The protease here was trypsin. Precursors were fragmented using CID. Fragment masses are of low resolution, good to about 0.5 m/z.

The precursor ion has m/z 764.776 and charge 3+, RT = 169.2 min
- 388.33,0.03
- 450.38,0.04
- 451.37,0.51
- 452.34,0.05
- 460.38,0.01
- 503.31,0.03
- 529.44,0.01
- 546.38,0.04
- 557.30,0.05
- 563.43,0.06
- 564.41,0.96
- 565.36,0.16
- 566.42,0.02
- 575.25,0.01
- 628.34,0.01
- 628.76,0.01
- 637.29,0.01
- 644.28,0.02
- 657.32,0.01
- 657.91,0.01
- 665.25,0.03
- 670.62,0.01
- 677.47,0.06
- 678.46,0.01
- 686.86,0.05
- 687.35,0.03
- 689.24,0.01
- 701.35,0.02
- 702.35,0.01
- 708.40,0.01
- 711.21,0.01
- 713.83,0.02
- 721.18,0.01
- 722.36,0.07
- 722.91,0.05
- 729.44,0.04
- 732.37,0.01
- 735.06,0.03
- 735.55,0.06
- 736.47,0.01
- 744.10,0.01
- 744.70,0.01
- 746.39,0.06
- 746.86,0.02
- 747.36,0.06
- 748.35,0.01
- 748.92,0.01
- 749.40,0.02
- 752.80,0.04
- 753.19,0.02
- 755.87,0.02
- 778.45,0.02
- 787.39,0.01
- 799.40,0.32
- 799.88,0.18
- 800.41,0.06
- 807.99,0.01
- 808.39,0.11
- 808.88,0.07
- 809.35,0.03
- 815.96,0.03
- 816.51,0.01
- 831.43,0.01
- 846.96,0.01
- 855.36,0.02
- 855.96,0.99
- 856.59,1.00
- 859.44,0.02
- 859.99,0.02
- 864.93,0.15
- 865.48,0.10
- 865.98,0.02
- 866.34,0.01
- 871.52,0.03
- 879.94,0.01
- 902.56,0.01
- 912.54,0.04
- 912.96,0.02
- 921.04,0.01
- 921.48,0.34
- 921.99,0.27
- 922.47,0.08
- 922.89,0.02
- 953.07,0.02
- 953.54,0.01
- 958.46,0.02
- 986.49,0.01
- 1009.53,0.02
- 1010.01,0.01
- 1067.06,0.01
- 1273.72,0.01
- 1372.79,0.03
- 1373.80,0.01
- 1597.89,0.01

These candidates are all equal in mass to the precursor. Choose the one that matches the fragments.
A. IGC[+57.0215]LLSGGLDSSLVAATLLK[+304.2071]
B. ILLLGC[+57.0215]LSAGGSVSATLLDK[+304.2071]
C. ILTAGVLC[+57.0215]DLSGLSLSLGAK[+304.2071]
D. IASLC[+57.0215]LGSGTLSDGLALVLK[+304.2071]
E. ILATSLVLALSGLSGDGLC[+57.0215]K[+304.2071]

IGC[+57.0215]LLSGGLDSSLVAATLLK[+304.2071], labeled A. b and y ion matches: 15 for A, 4 for B, 3 for C, 7 for D and 2 for E.

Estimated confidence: 0.99
Interpreted peaks:
* 451.37 = y1
* 452.34 = y1 M+1
* 546.38 = y2-H2O
* 557.30 = b5
* 564.41 = y2
* 565.36 = y2 M+1
* 644.28 = b6
* 677.47 = y3
* 678.46 = y3 M+1
* 686.86 = b14++
* 722.36 = b15++
* 778.45 = y4
* 799.40 = b17-H2O++
* 808.39 = b17++
* 815.96 = y14-H2O++
* 855.96 = b18-H2O++
* 864.93 = b18++
* 871.52 = b9
* 912.54 = b19-H2O++
* 921.48 = b19++
* 1372.79 = b14
* 1373.80 = b14 M+1